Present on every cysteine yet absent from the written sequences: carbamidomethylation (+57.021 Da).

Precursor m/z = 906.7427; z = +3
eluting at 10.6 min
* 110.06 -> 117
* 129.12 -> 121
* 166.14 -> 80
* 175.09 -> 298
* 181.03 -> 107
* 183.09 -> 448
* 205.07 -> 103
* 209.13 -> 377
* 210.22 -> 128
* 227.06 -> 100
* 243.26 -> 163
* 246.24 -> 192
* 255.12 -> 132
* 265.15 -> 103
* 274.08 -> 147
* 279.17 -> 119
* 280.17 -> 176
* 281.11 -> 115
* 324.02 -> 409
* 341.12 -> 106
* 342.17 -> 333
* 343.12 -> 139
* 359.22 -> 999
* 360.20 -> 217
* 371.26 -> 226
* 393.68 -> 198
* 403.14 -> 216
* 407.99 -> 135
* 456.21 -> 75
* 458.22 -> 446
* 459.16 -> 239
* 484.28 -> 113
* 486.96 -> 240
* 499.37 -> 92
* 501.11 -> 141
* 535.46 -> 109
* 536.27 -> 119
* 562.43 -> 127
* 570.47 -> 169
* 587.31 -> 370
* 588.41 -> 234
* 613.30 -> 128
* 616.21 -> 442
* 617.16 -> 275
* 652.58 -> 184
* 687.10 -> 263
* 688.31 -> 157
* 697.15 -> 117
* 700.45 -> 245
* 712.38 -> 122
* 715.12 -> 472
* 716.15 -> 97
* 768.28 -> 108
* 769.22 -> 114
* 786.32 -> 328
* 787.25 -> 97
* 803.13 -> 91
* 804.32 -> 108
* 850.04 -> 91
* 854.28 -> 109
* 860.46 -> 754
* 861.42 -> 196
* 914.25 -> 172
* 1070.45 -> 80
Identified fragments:
ion	m/z
imm H	110.06
y1+	175.09
a2+	181.03
b2+	209.13
b3+	324.02
y3-NH3+	342.17
y3+	359.22
y3+ 13C	360.20
b7++	393.68
y4+	458.22
y5+	587.31
b5+	616.21
b12++	652.58
y6+	700.45
b7-H2O+	768.28
b7+	786.32
b7+ 13C	787.25
y7+	860.46
y7+ 13C	861.42
y9+	1070.45
Proposed peptide: AHDYEVAQM[Oxidation]GNADETPICLEVPSR, near certain
Mods: oxidation on M9
Chemical formula: C113H176N32O42S2
Theoretical neutral mass: 2717.2061 Da
Precursor error: +0.1 ppm
Matched intensity: 48%
Bonds covered: 12 of 23
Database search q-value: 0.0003
Residues the ladder does not order: A1-H2, Y4-E5, V6-A7, Q8-A12, D13-T15, P16-I17, P22-S23

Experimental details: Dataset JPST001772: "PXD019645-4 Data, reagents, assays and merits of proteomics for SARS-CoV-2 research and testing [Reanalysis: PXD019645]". Enzyme used for proteolysis: trypsin. The spectra were recorded on Orbitrap Fusion Lumos. Fragment masses are of low resolution, good to about 0.5 m/z.